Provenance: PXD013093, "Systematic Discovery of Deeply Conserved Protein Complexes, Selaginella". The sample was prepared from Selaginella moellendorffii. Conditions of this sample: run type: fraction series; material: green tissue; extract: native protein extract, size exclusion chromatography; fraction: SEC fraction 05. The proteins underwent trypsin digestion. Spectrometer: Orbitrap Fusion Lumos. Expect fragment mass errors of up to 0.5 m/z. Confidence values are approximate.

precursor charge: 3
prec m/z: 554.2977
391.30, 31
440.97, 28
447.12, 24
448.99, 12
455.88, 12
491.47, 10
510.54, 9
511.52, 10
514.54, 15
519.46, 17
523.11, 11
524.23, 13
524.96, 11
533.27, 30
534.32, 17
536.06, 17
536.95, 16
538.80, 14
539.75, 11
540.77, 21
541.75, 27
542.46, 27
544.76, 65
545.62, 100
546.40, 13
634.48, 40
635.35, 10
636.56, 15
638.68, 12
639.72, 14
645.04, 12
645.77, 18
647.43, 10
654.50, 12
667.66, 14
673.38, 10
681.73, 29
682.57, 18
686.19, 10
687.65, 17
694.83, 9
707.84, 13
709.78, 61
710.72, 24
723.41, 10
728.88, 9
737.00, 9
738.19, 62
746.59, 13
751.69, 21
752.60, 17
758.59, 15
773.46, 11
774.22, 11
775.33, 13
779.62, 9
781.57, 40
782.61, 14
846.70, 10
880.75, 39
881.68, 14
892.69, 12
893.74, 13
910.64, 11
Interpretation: GEIKPLLEFDEAATK (prob. 99%)
Calculated monoisotopic mass: 1659.8720 Da | Error: -0.4 ppm | Explained intensity: 31% | Precursor neutral mass: 1659.871 Da | Residues the ladder does not order: G1-E2, K4-L7, A12-K15
Peaks accounted for: y5 519.46, y6 634.48, y7 781.57, y7^2+ 391.30, y8 910.64, y8^2+ 455.88, y12^2+ 681.73, y13^2+ 738.19, b7 751.69, b8 880.75, b8^2+ 440.97, b9^2+ 514.54, b11^2+ 636.56, y6 13C 635.35, y7 13C 782.61, b8 13C 881.68